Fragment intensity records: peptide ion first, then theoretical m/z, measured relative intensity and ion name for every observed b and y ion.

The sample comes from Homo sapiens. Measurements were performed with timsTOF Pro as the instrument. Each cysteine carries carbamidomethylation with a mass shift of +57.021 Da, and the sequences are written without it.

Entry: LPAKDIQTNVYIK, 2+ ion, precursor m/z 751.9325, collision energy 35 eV
1356.752 = 54% b12
1292.721 = 100% y11
1243.668 = 46% b11
1221.684 = 70% y10
1080.605 = 26% b10
978.562 = 46% y8
865.478 = 44% y7
638.387 = 18% b6
525.303 = 54% b5
423.260 = 66% y3
410.276 = 70% b4

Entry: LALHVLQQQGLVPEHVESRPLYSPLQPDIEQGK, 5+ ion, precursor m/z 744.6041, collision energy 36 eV
1300.774 = 13% b12
1211.627 = 98% y11
1210.116 = 71% y21++
1124.595 = 74% y10
1097.069 = 43% y19++
1088.621 = 43% b10
1068.090 = 61% b19++
979.005 = 69% y17++
914.484 = 89% y16++
914.458 = 22% y8
903.541 = 40% b8
786.399 = 82% y7
775.482 = 71% b7
744.391 = 81% y13++
689.346 = 62% y6
650.890 = 26% b12++
647.424 = 43% b6
574.320 = 88% y5
562.801 = 49% y10++
544.814 = 33% b10++
534.340 = 48% b5
516.303 = 80% b9++
461.235 = 38% y4
452.274 = 81% b8++
435.271 = 99% b4
393.703 = 100% y7++
388.245 = 79% b7++
332.193 = 80% y3
324.216 = 57% b6++
267.674 = 39% b5++

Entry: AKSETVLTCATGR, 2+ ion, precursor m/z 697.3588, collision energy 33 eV
1194.578 = 100% y11
1107.546 = 35% y10
978.504 = 10% y9
877.456 = 25% y8
830.462 = 52% b8
778.388 = 40% y7
729.414 = 27% b7
665.304 = 72% y6
616.330 = 49% b6
564.256 = 10% y5
517.262 = 71% b5
404.225 = 41% y4
287.171 = 38% b3

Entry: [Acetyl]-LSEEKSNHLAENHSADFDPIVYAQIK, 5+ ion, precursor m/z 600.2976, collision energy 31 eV
1080.532 = 71% b9
721.424 = 34% y6
716.346 = 88% b6
690.364 = 100% y12++
629.314 = 41% b5
622.356 = 54% y5
315.161 = 15% b5++

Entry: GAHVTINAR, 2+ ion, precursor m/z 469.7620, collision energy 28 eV
881.495 = 5% y8
810.458 = 6% y7
673.399 = 61% y6
579.325 = 16% b6
574.331 = 100% y5
473.283 = 16% y4
466.241 = 16% b5
365.193 = 20% b4
360.199 = 14% y3
266.125 = 25% b3

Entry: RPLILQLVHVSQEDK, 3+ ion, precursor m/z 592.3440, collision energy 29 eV
1070.683 = 44% b9
941.469 = 38% y8
933.624 = 10% b8
842.400 = 38% y7
834.556 = 14% b7
814.960 = 17% b14++
809.962 = 14% y14++
757.446 = 22% b13++
721.472 = 34% b6
705.341 = 100% y6
692.925 = 60% b12++
628.896 = 29% b11++
606.273 = 64% y5
593.413 = 35% b5
591.809 = 32% y10++
585.380 = 47% b10++
535.845 = 48% b9++
527.780 = 33% y9++
519.241 = 35% y4
480.329 = 9% b4
421.704 = 41% y7++
391.182 = 32% y3
361.240 = 40% b6++
262.140 = 45% y2

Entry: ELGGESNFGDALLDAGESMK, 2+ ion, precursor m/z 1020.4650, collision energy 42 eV
1489.681 = 32% b15
1467.678 = 14% y14
1206.567 = 100% y12
1190.532 = 48% b12
1149.546 = 32% y11
1034.519 = 14% y10
1006.411 = 67% b10
850.398 = 44% y8
834.363 = 44% b8
622.286 = 58% y6
551.249 = 33% y5

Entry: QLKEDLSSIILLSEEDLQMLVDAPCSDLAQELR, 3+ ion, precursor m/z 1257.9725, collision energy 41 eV
1579.802 = 89% y28++
1473.700 = 100% y13
1374.632 = 60% y12
1353.799 = 78% b12
1292.675 = 20% b23++
1259.605 = 84% y11
1210.059 = 80% y21++
1199.643 = 40% b21++
1188.568 = 16% y10
616.341 = 16% y5
288.203 = 64% y2

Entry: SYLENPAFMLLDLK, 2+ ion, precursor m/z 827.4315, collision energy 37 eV
1403.760 = 72% y12
1394.666 = 83% b12
1290.676 = 85% y11
1161.634 = 89% y10
1053.471 = 17% b9
1047.591 = 92% y9
950.538 = 87% y8
879.501 = 46% y7
732.432 = 59% y6
607.272 = 30% b5
601.392 = 100% y5
493.229 = 100% b4
488.308 = 31% y4
375.224 = 30% y3
364.187 = 93% b3
251.103 = 92% b2

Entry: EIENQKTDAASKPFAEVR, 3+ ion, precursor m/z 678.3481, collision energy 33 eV
1190.616 = 22% y11
1100.522 = 44% b10
958.448 = 18% b8
933.515 = 18% y8
895.955 = 27% y16++
846.483 = 53% y7
831.434 = 45% y15++
774.412 = 76% y14++
718.388 = 100% y6
706.854 = 64% b13++
646.336 = 44% y12++
621.336 = 8% y5
614.278 = 19% b5
595.812 = 38% y11++
423.745 = 51% y7++
403.230 = 18% y3
372.177 = 59% b3
359.698 = 38% y6++
274.187 = 76% y2

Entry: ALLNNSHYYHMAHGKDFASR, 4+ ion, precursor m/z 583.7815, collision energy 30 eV
1119.536 = 24% y10
988.496 = 26% y9
917.459 = 26% y8
860.394 = 61% y14++
805.370 = 100% b14++
780.400 = 45% y7
723.378 = 55% y6
628.801 = 57% y11++
560.272 = 11% y10++
459.233 = 73% y8++

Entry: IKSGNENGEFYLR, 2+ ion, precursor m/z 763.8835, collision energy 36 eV
1285.581 = 26% y11
1198.549 = 21% y10
1141.527 = 81% y9
929.432 = 63% b9
898.442 = 93% y7
743.368 = 21% b7
629.325 = 63% b6
598.335 = 81% y4
329.218 = 100% b3

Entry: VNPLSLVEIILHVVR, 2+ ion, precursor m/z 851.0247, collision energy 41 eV
1487.931 = 14% y13
1427.862 = 32% b13
1390.878 = 20% y12
1328.794 = 17% b12
1277.794 = 33% y11
1191.735 = 12% b11
1190.762 = 18% y10
1078.651 = 5% b10
1077.678 = 40% y9
978.609 = 29% y8
965.567 = 22% b9
852.483 = 18% b8
849.567 = 40% y7
736.483 = 36% y6
723.440 = 13% b7
624.372 = 23% b6
623.399 = 32% y5
511.287 = 45% b5
510.315 = 100% y4
424.255 = 22% b4
373.256 = 23% y3
311.171 = 31% b3
274.187 = 28% y2
214.119 = 40% b2